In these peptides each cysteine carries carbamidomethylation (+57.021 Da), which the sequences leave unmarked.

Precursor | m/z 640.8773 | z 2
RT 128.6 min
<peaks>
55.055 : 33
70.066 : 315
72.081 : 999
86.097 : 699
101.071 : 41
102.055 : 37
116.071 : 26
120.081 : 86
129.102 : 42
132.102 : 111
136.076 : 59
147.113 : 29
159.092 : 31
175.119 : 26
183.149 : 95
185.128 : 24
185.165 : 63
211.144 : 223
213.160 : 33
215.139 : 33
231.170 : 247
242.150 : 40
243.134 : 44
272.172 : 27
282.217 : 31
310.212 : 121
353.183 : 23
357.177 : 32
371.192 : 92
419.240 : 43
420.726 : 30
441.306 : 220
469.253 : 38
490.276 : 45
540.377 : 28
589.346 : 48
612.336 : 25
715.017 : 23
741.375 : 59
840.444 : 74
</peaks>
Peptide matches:
#1 IEQIQEVPLVL (0.99)
Mods: none | Chemical formula: C59H101N13O18 | Monoisotopic mass: 1279.7388 Da | Intensity explained: 84% | Backbone bonds with an ion: 7 of 10 | Protein: Large subunit ribosomal protein L4e (CNAG_04762, J9W0B1) | Protein positions: 142-152 | Organism: Cryptococcus neoformans | Precursor neutral mass: 1279.740 Da | Cleavage: one end was not made by the enzyme
Assigned peaks:
<peaks>
55.055 : 33 [?]
70.066 : 315 [imm(P)]
72.081 : 999 [imm(V)]
86.097 : 699 [imm(L/I)]
101.071 : 41 [imm(Q)]
102.055 : 37 [imm(E)]
116.071 : 26 [?]
120.081 : 86 [?]
129.102 : 42 [?]
132.102 : 111 [y1+]
136.076 : 59 [?]
147.113 : 29 [?]
159.092 : 31 [?]
175.119 : 26 [?]
183.149 : 95 [int PL-CO]
185.128 : 24 [?]
185.165 : 63 [?]
211.144 : 223 [int PL]
213.160 : 33 [y2-H2O+]
215.139 : 33 [a2+]
231.170 : 247 [y2+]
242.150 : 40 [int QI]
243.134 : 44 [b2+]
272.172 : 27 [?]
282.217 : 31 [?]
310.212 : 121 [int VPL]
353.183 : 23 [b3-H2O+]
357.177 : 32 [int QEV]
371.192 : 92 [b3+]
419.240 : 43 [?]
420.726 : 30 [?]
441.306 : 220 [y4+]
469.253 : 38 [?]
490.276 : 45 [?]
540.377 : 28 [y5+]
589.346 : 48 [?]
612.336 : 25 [b5+]
715.017 : 23 [?]
741.375 : 59 [b6+]
840.444 : 74 [b7+]
</peaks>

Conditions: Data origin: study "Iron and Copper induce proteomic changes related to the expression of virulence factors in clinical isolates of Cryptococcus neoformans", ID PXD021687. The sample was obtained from Cryptococcus neoformans VNI. The sample: strain: clinical isolate 2807 (VNI); material: cytoplasmic protein extract of yeast cells; medium: minimal medium. The enzyme used for digestion was trypsin. Recorded on Q Exactive HF.